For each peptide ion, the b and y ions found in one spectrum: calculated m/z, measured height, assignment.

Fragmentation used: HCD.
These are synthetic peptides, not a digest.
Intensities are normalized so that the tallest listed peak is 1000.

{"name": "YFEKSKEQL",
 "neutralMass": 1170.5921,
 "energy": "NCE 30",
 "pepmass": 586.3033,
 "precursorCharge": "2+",
 "peaks": [[861.468, 1000, "y7"], [311.139, 840, "b2"], [504.772, 780, "y8++"], [732.425, 540, "y6"], [604.330, 440, "y5"], [520.756, 400, "b8++"], [1008.536, 260, "y8"], [431.237, 240, "y7++"], [440.182, 180, "b3"], [912.446, 170, "b7"], [783.404, 130, "b6"], [260.160, 120, "y2"], [517.298, 120, "y4"], [568.277, 120, "b4"], [655.309, 110, "b5"], [456.727, 70, "b7++"], [132.102, 50, "y1"]]}

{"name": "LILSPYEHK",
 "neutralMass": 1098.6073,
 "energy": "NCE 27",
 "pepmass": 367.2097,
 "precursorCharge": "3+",
 "peaks": [[337.169, 1000, "y5++"], [673.330, 850, "y5"], [760.362, 460, "y6"], [227.175, 340, "b2"], [284.172, 300, "y2"], [380.685, 300, "y6++"], [576.278, 260, "y4"], [413.214, 130, "y3"], [873.446, 70, "y7"], [147.113, 60, "y1"], [437.227, 40, "y7++"], [427.292, 30, "b4"], [340.259, 20, "b3"], [288.642, 10, "y4++"], [493.769, 10, "y8++"]]}

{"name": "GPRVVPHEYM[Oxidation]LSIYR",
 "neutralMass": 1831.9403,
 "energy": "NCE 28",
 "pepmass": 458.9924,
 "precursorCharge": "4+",
 "peaks": [[518.272, 1000, "b9++"], [591.790, 920, "b10++"], [451.266, 650, "y3"], [538.298, 520, "y4"], [338.182, 400, "y2"], [436.741, 340, "b8++"], [461.568, 170, "b12+++"], [648.332, 150, "b11++"], [509.319, 120, "b5"], [651.382, 120, "y5"], [175.119, 110, "y1"], [372.219, 70, "b7++"], [394.862, 70, "b10+++"], [560.296, 70, "y13+++"], [691.848, 40, "b12++"], [743.431, 40, "b7"], [303.690, 30, "b6++"], [226.137, 20, "y3++"], [255.163, 20, "b5++"], [872.474, 20, "b8"], [269.653, 10, "y4++"], [345.851, 10, "b9+++"], [410.251, 10, "b4"]]}

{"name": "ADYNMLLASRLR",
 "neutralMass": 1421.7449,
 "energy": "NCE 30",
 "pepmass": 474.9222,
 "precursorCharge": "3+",
 "peaks": [[618.848, 1000, "y10++"], [537.316, 590, "y9++"], [676.361, 450, "y11++"], [480.295, 360, "y8++"], [414.774, 200, "y7++"], [187.071, 130, "b2"], [358.232, 120, "y6++"], [175.119, 60, "y1"], [301.690, 40, "y5++"], [715.457, 30, "y6"], [350.135, 20, "b3"], [602.373, 20, "y5"]]}